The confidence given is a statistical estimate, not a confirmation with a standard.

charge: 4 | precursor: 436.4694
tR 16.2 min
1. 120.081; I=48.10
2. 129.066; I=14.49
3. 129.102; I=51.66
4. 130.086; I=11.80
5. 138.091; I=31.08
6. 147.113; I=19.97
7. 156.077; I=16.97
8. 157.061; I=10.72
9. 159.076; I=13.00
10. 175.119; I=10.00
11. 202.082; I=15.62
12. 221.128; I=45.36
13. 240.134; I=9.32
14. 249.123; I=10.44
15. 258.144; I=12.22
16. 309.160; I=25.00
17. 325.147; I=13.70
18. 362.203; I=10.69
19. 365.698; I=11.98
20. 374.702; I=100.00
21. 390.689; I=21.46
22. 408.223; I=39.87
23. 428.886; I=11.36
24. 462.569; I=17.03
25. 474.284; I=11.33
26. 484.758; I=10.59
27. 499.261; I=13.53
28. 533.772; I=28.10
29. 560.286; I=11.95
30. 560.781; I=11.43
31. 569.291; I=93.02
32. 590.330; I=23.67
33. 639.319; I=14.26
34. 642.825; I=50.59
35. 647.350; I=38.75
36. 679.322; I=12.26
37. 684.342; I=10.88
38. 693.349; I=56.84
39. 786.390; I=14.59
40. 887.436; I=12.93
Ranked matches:
1) (cam)-SGGVTFAARPQDHSQK, 55%
Observed mass: 1741.848 Da
Peak annotations: {"imm(F)": 120.081, "y1-H2O+": 129.102, "y1-NH3+": 130.086, "y2++": 138.091, "y1+": 147.113, "b2+": 202.082, "internal TF-CO": 221.128, "internal TF": 249.123, "y2-NH3+": 258.144, "y3+": 362.203, "y11+++": 428.886, "y12+++": 462.569, "y4+": 499.261, "y9++": 533.772, "y10-H2O++": 560.286, "y10-NH3++": 560.781, "y10++": 569.291, "y11++": 642.825, "y12-H2O++": 684.342, "y12++": 693.349, "b9-NH3+": 887.436}

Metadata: The sample: method: data-dependent acquisition. Enzyme used for proteolysis: trypsin. MS/MS fragmentation: HCD.